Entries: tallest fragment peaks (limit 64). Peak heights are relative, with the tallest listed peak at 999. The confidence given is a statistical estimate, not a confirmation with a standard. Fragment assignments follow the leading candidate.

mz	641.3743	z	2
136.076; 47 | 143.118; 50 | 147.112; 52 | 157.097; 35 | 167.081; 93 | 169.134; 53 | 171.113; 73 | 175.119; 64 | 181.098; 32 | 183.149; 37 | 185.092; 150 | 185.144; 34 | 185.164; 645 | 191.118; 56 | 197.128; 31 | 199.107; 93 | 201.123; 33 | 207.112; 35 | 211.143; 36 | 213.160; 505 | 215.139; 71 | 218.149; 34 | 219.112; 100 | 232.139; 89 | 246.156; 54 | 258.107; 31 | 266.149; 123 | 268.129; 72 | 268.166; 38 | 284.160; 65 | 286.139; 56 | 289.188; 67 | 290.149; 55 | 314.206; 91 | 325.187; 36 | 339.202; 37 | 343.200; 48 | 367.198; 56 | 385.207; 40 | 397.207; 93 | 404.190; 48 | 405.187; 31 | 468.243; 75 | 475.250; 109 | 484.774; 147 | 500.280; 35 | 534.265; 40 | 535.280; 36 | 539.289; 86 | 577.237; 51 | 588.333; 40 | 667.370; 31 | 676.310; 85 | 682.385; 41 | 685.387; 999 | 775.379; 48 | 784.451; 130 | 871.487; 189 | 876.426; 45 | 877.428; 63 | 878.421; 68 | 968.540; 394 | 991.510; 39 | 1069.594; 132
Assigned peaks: 143.12 LG-28 internal | 147.11 y1 | 157.10 PS-28 internal | 167.08 PS-18 internal | 169.13 VP-28 internal | 171.11 LG internal | 181.10 TP-18 internal | 183.15 PL-28 internal | 185.09 PS internal | 185.16 a2 | 197.13 VP internal | 199.11 TP internal | 201.12 y2-17 | 211.14 PL internal | 213.16 b2 | 215.14 IT internal | 218.15 y2 | 258.11 GEA internal | 266.15 PSV-18 internal | 268.13 TPS-18 internal | 268.17 PLG internal | 284.16 PSV internal | 286.14 TPS internal | 289.19 y3 | 314.21 b3 | 343.20 y7(2+) | 385.21 TPSV internal | 397.21 PLGE internal | 468.24 PLGEA internal | 475.25 y5 | 484.77 y10(2+) | 588.33 y6 | 667.37 y7-18 | 685.39 y7 | 784.45 y8 | 871.49 y9 | 968.54 y10 | 1069.59 y11
Possible identities:
- VITPSVPLGEAAK	confident, 99%
Theoretical neutral mass: 1280.7340 Da | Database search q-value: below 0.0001 | Protein match: Peptidase (Rmet_1050, Q1LPJ0) | Location: 159-171 | Measured neutral mass: 1280.734 Da

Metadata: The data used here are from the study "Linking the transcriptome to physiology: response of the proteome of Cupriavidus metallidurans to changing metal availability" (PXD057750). In terms of species, the sample is from Cupriavidus metallidurans CH34. The sample: medium: Tris-buffered mineral salt medium with sodium gluconate. Protease: trypsin. Note that the data were acquired on Orbitrap Exploris 480 with HCD fragmentation.